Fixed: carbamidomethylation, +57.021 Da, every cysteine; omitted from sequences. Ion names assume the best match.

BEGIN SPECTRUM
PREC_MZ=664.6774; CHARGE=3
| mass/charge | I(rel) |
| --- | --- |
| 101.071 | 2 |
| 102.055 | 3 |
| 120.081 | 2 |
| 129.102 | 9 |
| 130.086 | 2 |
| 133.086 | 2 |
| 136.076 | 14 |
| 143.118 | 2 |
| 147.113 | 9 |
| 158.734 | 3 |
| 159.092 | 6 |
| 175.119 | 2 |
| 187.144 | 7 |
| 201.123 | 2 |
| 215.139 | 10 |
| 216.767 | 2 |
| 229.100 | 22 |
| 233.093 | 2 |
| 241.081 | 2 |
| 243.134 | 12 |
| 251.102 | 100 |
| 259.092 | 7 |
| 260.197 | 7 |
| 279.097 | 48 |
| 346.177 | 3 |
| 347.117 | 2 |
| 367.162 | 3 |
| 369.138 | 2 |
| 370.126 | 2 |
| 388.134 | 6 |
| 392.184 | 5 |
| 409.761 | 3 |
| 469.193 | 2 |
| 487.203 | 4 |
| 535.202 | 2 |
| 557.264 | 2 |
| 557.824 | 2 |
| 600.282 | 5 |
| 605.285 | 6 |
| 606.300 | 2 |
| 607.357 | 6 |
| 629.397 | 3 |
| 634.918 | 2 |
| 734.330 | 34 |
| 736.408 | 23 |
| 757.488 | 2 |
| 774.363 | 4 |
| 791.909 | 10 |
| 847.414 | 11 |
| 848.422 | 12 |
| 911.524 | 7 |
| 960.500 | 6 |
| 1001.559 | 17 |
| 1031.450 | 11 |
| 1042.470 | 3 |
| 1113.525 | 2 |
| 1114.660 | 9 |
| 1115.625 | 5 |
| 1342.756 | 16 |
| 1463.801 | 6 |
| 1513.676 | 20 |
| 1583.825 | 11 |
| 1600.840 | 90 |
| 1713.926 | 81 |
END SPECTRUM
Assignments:
147.113  y1
260.197  y2
629.397  y6
757.488  y7
1001.559  y9
557.824  y10^2
607.357  y11^2
1342.756  y12
736.408  y13^2
1600.840  y14
1713.926  y15
279.097  b2
392.184  b3
129.102  y1-H2O
130.086  y1-NH3
1583.825  y14-NH3
251.102  a2
215.139  int. IE-CO
241.081  int. EE-H2O
243.134  int. IE
259.092  int. EE
370.126  int. EEE-H2O
388.134  int. EEE
487.203  int. EEEV
102.055  E immonium
136.076  Y immonium
Rank 1: DYIEEEVIDEKGNVVLK
Certainty: near certain, 99%
Modifications: none | Elemental formula: C88H142N20O32 | Calculated monoisotopic mass: 1991.0099 Da | Explained intensity: 68% | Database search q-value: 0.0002 | Source protein: Rab3 GTPase-activating protein catalytic subunit (RAB3GAP1, Q15042)

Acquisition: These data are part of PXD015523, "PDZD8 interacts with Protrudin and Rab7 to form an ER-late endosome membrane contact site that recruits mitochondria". The origin of the sample is Homo sapiens. Recorded for this sample: strain: HCT116; material: cells; treatment: DSP crosslinking; extract: immunoprecipitation, on-bead tryptic digest. The digest was prepared with trypsin. Spectrometer: Q Exactive Plus. Fragment m/z values are singly charged equivalents where a charge could be assigned, and as recorded otherwise.